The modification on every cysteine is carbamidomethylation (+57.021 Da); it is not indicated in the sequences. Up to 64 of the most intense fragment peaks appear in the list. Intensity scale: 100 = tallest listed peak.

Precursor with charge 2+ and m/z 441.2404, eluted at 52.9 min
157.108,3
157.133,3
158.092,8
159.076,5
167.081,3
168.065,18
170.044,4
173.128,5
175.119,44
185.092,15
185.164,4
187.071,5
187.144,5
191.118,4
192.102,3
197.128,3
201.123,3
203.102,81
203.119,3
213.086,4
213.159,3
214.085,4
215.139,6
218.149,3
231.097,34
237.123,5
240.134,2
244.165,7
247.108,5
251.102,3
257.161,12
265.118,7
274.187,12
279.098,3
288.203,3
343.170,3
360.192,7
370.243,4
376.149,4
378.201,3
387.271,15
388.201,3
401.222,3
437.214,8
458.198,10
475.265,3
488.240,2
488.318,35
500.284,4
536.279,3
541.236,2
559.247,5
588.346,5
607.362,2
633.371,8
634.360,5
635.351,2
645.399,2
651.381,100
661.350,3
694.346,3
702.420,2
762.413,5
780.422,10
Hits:
- TEYTIVR: 99%
Elemental formula: C39H64N10O13
Monoisotopic mass: 880.4654 Da
Precursor error: +0.9 ppm
Share of listed intensity explained: 73%
Bond coverage: 6 of 6
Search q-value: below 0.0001
Protein: Aminomethyl transferase family protein (SPO0635, Q5LVR5)
Location: 550-556
Order not shown by the fragments: none
Assignments: 175.12 = y1, 274.19 = y2, 387.27 = y3, 488.32 = y4, 651.38 = y5, 780.42 = y6, 231.10 = b2, 157.11 = y1-H2O, 158.09 = y1-NH3, 257.16 = y2-NH3, 370.24 = y3-NH3, 633.37 = y5-H2O, 634.36 = y5-NH3, 762.41 = y6-H2O, 213.09 = b2-H2O, 376.15 = b3-H2O, 203.10 = a2, 185.16 = internal IV-CO, 187.14 = internal TI-CO, 197.13 = internal TI-H2O, 213.16 = internal IV, 215.14 = internal TI, 237.12 = internal YT-CO, 247.11 = internal YT-H2O, 265.12 = internal YT, 360.19 = internal YTI-H2O, 378.20 = internal YTI

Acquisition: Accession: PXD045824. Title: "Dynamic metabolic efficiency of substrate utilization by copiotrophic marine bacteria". Organisms in this study: Alteromonas macleodii and Ruegeria pomeroyi DSS-3. Experimental condition: strain: DSS-3; material: cells; medium: acetate. Proteins were proteolysed with trypsin. Instrument: Orbitrap Fusion.